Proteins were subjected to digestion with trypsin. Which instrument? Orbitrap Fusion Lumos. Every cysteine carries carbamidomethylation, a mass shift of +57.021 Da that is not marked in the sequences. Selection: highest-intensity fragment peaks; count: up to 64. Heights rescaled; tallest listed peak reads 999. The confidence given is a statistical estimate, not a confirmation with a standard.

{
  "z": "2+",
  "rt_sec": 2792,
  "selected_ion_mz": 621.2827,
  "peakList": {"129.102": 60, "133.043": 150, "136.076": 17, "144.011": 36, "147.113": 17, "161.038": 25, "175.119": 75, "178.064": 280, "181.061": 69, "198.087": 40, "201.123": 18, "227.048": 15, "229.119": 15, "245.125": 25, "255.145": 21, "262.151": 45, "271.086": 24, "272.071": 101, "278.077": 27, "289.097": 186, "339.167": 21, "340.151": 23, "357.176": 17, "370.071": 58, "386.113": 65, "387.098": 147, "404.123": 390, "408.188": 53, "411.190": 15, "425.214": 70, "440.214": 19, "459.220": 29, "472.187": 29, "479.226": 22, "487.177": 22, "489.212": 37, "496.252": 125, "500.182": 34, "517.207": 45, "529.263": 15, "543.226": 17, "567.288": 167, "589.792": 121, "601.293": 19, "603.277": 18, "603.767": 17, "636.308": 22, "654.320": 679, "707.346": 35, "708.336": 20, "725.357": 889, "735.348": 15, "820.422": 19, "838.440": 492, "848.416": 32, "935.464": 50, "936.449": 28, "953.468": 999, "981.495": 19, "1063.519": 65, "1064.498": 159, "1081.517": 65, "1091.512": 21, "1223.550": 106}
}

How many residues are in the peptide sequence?
11 residues long.

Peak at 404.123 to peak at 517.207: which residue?
The difference is 113.084, which corresponds to leucine or isoleucine (L/I), residue mass 113.084.

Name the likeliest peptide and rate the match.
CQDLASAAYSR
Assignment confidence: 99%
Not ruled out: none found

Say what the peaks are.
y1 (175.119) | y2 (262.151) | y3 (425.214) | y4 (496.252) | y5 (567.288) | y6 (654.320) | y7 (725.357) | y8 (838.440) | y9 (953.468) | y10 (1081.517) | b2 (289.097) | b3 (404.123) | b4 (517.207) | y2-NH3 (245.125) | y3-NH3 (408.188) | y4-NH3 (479.226) | y6-H2O (636.308) | y7-H2O (707.346) | y7-NH3 (708.336) | y9-H2O (935.464) | y9-NH3 (936.449) | y10-H2O (1063.519) | y10-NH3 (1064.498) | b2-H2O (271.086) | b2-NH3 (272.071) | b3-H2O (386.113) | b3-NH3 (387.098) | b4-NH3 (500.182) | a1 (133.043) | a4 (489.212) | internal-DL-CO (201.123) | internal-DL (229.119) | internal-QDL (357.176) | Y immonium (136.076)

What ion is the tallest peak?
What appears at m/z 953.468 is y9, namely the last 9 residues (DLASAAYSR), charge 1+.

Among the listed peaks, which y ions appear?
y1, y2, y3, y4, y5, y6, y7, y8, y9 and y10.

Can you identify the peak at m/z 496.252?
The ion y4 gives the peak at m/z 496.252; it corresponds to the last 4 residues (AYSR), charge 1+.